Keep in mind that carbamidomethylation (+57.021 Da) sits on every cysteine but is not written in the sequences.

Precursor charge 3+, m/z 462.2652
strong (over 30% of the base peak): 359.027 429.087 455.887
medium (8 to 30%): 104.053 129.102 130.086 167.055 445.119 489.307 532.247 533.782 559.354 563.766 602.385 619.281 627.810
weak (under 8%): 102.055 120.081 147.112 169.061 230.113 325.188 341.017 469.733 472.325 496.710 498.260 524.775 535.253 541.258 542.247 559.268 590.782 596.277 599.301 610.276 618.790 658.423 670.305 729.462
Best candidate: EGIASTPAVSAIIR, 90%
Elemental formula: C60H105N17O20
Precursor error: +1.1 ppm
Precursor neutral mass: 1383.774 Da
Residues the ladder does not order: E1-T6, A11-R14
Fragment matches: y4 at 472.325, y5 at 559.354, y6 at 658.423, y7 at 729.462, b6 at 559.268, b2-H2O at 169.061, b6-H2O at 541.258, a1 at 102.055

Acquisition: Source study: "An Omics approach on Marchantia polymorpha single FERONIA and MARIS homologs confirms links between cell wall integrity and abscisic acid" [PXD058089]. The sample was taken from Marchantia polymorpha. The sample: run type: fraction series; material: thallus with rhizoids; pooled conditions: Tak-1, Tak-2, Mpfer-1, Mpmri-1; extract: strong cation exchange fractionation; fraction: SCX fraction 5. Peptides were produced with trypsin as the protease. The mass spectrometer used was Q Exactive Plus, with HCD as the fragmentation method.